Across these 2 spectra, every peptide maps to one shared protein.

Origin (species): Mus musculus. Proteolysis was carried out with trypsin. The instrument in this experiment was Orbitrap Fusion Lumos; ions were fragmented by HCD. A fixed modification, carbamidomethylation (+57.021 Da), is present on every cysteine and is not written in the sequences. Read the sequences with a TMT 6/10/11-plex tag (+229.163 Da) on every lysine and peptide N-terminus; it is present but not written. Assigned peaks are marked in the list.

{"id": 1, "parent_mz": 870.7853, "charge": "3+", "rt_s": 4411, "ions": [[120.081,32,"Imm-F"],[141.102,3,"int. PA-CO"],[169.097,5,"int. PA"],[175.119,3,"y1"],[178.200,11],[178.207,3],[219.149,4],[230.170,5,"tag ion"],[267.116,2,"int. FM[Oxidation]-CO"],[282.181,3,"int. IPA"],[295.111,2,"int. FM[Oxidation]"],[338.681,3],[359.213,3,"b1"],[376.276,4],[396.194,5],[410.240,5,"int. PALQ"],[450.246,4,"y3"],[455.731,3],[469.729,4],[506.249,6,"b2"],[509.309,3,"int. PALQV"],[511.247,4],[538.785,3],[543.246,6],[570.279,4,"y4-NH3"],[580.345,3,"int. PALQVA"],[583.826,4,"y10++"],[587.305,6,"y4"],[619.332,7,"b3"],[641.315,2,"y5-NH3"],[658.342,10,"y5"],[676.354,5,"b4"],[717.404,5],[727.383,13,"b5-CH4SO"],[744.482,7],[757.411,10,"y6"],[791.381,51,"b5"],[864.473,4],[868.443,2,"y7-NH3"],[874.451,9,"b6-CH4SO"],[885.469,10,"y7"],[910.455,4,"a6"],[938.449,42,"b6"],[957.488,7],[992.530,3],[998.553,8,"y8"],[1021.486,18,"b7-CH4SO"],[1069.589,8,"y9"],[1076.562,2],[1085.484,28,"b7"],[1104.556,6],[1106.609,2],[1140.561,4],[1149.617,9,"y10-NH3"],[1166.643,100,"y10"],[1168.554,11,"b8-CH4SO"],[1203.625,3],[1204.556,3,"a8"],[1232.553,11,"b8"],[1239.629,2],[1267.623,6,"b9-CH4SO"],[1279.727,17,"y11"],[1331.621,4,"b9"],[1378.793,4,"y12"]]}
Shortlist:
1. EM[Oxidation]LGDFM[Oxidation]FVIPALQVAHFQR (near certain)

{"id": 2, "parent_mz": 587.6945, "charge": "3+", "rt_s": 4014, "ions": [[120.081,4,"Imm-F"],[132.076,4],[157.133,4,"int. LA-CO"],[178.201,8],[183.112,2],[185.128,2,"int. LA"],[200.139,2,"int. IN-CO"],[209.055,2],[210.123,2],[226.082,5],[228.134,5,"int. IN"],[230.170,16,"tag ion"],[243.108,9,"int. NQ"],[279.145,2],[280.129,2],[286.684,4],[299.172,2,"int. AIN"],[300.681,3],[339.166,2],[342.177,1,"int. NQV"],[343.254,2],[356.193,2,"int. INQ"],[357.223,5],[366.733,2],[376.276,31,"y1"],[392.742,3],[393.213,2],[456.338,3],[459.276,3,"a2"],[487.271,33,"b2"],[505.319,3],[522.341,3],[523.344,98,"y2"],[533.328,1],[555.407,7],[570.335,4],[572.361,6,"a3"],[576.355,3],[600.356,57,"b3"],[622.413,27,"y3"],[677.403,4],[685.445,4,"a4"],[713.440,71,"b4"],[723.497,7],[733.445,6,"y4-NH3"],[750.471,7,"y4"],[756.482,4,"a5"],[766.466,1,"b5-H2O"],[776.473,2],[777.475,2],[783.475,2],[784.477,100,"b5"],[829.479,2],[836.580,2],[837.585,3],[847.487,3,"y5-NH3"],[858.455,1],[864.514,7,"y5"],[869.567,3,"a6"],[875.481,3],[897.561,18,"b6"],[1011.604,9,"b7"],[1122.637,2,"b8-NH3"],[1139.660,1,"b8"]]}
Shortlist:
1. QEILAINQVFK (near certain)
Likely co-fragmented peptide: ILVPALM[Oxidation]VTAEK, charge 3, m/z 587.03; its peaks: 456.34 b2, 505.32 y2, 555.41 b3, 576.36 y3, 677.40 y4, 723.50 b5, 776.47 y5, 836.58 b6

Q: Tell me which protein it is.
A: Pyrethroid hydrolase Ces2a (Ces2a, Q8QZR3).

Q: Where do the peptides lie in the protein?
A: QEILAINQVFK (297-307), EMLGDFMFVIPALQVAHFQR (408-427).

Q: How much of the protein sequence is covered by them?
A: 31 of 558 residues, which is 6%.